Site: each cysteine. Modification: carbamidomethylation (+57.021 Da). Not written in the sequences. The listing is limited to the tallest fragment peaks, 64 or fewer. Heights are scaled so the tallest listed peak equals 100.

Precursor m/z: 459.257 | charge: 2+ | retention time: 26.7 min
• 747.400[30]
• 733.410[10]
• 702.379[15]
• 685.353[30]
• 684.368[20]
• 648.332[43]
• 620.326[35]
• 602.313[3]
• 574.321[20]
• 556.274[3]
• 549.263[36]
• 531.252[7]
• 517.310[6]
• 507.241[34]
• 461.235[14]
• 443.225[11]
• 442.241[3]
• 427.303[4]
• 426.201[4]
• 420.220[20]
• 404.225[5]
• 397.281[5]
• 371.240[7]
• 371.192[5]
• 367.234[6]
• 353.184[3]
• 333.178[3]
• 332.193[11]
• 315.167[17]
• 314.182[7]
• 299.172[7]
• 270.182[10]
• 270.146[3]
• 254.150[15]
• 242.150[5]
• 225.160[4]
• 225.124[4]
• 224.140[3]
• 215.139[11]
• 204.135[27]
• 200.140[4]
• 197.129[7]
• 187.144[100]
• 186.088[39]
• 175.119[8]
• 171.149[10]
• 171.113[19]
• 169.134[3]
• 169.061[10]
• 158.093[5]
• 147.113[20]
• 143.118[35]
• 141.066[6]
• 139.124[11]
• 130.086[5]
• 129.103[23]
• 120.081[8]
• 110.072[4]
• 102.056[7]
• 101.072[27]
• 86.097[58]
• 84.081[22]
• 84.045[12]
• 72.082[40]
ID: GIVVETGSR (prob. 95%)
Bonds covered: 5 of 8 | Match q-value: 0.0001 | Neutral mass: 916.499 Da
Peaks accounted for: 72.082 is imm. V; 84.045 is imm. E-18; 86.097 is imm. L/I; 102.056 is imm. E; 143.118 is a2; 158.093 is y1-17; 171.113 is b2; 175.119 is y1; 270.182 is b3; 420.220 is y4; 531.252 is y5-18; 549.263 is y5; 648.332 is y6; 747.400 is y7
Probable second peptide in the scan: TLQLEQGK/2 at m/z 458.76, with 147.113 is y1; 204.135 is y2; 215.139 is b2; 332.193 is y3; 461.235 is y4; 574.321 is y5; 702.379 is y6

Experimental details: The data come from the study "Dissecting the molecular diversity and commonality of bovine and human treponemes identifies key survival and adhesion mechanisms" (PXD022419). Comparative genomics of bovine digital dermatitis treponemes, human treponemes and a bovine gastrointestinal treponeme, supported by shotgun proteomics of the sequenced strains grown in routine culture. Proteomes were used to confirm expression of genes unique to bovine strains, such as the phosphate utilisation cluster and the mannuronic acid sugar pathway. Experimental condition: organism: Treponema phagedenis; material: cell pellet. Cleavage enzyme: trypsin. Instrument: Q Exactive.